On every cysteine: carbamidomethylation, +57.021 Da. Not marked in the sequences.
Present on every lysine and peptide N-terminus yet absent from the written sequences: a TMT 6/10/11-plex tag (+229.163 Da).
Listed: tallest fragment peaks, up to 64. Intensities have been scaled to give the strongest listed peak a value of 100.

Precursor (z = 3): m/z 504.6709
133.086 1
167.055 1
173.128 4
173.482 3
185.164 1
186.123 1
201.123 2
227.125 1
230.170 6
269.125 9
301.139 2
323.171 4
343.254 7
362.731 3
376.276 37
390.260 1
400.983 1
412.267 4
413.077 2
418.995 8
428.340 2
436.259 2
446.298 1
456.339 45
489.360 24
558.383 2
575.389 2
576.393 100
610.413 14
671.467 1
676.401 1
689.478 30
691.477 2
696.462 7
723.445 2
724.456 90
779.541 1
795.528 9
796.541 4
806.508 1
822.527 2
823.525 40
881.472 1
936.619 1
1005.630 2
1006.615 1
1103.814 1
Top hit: LIPGNVISLK
Match confidence: secure, 99%
Error: +3.7 ppm
Bonds covered: 8 of 9
Observed mass: 1510.991 Da
Order not fixed by the main ion series: P3-G4
Marked peaks: y1 at 376.28, y2 at 489.36, y3 at 576.39, y4 at 689.48, b1 at 343.25, b2 at 456.34, b4 at 610.41, b5 at 724.46, b6 at 823.53, y3-H2O at 558.38, y4-H2O at 671.47, b8-H2O at 1005.63, b8-NH3 at 1006.62, a2 at 428.34, a5 at 696.46, a6 at 795.53, IS-CO internal at 173.13, IS internal at 201.12, PGN internal at 269.13, tag ion at 230.17

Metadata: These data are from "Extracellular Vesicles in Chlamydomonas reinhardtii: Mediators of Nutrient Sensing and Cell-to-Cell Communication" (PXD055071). The sample under study is from Chlamydomonas reinhardtii. Conditions of this sample: material: extracellular vesicles from culture medium. Peptides were generated by digestion with trypsin. These are HCD spectra acquired on Orbitrap Fusion.